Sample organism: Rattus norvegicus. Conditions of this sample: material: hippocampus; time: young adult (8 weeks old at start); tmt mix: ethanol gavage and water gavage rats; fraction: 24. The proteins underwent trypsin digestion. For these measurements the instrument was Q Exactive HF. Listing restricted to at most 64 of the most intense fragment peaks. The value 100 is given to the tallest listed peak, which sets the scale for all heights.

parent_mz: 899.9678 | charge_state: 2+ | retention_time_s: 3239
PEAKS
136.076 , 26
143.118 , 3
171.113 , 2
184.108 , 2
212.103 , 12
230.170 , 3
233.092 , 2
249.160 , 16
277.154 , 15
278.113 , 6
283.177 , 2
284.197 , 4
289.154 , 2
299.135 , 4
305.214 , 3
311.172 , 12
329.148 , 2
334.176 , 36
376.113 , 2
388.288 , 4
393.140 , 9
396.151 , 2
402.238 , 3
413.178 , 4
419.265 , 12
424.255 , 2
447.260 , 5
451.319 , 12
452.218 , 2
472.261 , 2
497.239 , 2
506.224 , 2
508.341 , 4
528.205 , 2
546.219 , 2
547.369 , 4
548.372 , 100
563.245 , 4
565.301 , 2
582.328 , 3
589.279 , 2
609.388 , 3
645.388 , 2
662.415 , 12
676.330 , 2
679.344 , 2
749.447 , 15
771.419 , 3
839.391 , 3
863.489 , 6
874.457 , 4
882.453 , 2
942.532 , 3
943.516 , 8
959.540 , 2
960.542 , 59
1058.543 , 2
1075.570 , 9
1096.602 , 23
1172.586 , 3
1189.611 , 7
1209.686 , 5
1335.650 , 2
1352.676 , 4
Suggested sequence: YLGLYNDPNSNPK(tmtpro)
Conf.: 99%
Formula: C75[13C]7H124N18[15N]2O25
Precursor mass error: -0.6 ppm
Cleavages seen: 11 of 12
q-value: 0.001
Neutral mass: 1797.921 Da
Residues the ladder does not order: Y1-L2
Peak identities: y1 at 451.32, y2 at 548.37, y3 at 662.42, y4 at 749.45, y5 at 863.49, y6 at 960.54, y7 at 1075.57, y8 at 1189.61, y9 at 1352.68, b2 at 277.15, b3 at 334.18, b4 at 447.26, b7 at 839.39, y3-NH3 at 645.39, y6-H2O at 942.53, y6-NH3 at 943.52, y6-NH3^2+ at 472.26, y7-NH3 at 1058.54, y8-NH3 at 1172.59, y9-NH3 at 1335.65, a2 at 249.16, a4 at 419.27, LG-CO internal at 143.12, LG internal at 171.11, PN-CO internal at 184.11, PN internal at 212.10, YN internal at 278.11, LGL internal at 284.20, PNS internal at 299.14, YND internal at 393.14, PNSN internal at 413.18, LYND internal at 506.22, imm Y at 136.08, whole tag at 305.21